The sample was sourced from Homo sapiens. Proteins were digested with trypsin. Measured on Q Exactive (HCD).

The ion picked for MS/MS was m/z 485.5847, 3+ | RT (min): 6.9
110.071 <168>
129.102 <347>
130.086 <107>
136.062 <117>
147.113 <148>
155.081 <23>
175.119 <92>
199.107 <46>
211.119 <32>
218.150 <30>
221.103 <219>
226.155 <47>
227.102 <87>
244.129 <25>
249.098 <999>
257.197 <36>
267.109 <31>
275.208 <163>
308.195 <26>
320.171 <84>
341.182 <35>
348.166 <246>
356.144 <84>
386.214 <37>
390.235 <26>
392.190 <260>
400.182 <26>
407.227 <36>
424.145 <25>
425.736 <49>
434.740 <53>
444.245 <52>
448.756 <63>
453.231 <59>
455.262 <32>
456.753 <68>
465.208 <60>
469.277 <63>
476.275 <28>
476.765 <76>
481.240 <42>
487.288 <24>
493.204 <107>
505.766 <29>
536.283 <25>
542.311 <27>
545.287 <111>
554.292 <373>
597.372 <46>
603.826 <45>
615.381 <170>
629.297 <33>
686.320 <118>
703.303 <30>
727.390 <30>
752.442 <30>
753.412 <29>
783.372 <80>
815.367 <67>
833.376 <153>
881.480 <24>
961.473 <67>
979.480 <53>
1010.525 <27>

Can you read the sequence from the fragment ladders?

The precursor has m/z 485.5847 and charge 3+, which gives a neutral mass of 1453.732 Da.

In the y series, reading runs from the C-terminus and begins at water plus a proton (19.018):
y1 147.113: +128.095 = K
y2 275.208: +128.095 = K
y3 390.235: +115.027 = D
y5 615.381: +225.146 = perhaps K + P (order unknown)
y6 752.442: +137.061 = H
y7 881.480: +129.038 = E
y8 1010.525: +129.045 = E
MH+ minus the last y ion: 444.21 = a gap, left open

Reading from the N-terminal end, the b series starts at a proton (1.007):
b2 249.098: +248.091 = perhaps M(+15.99) + T (order unknown)
b3 348.166: +99.068 = V
b 703.303: +355.137 = a gap, left open

From b 348.166, y 1010.525 and the neutral mass: 97.06 = P

Reading, N- to C-terminus: {248.091}VPEEH{225.146}DKK (unresolved stretches are given as masses).

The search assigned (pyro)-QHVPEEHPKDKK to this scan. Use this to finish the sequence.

248.091 = (pyro)-QH (calculated 248.091)
225.146 = PK (calculated 225.148)
The peptide's calculated mass is 1453.731 Da.

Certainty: confident, 99%
Labelled peaks: y1 (147.11), y2 (275.21), y3 (390.24), y5 (615.38), y5 2+ (308.20), y6 (752.44), y7 (881.48), y8 (1010.53), y8 2+ (505.77), y9 2+ (554.29), y10 2+ (603.83), b2 (249.10), b3 (348.17), b6 (703.30), y1-H2O (129.10), y1-NH3 (130.09), y2-H2O (257.20), y5-H2O (597.37), y9-H2O 2+ (545.29), a2 (221.10), a3 (320.17), internal PE-CO (199.11), internal PK (226.16), internal PE (227.10), internal KD (244.13), internal EH (267.11), internal PKD (341.18), internal PEE (356.14), internal PKDK (469.28), internal PEEH (493.20), imm. H (110.07)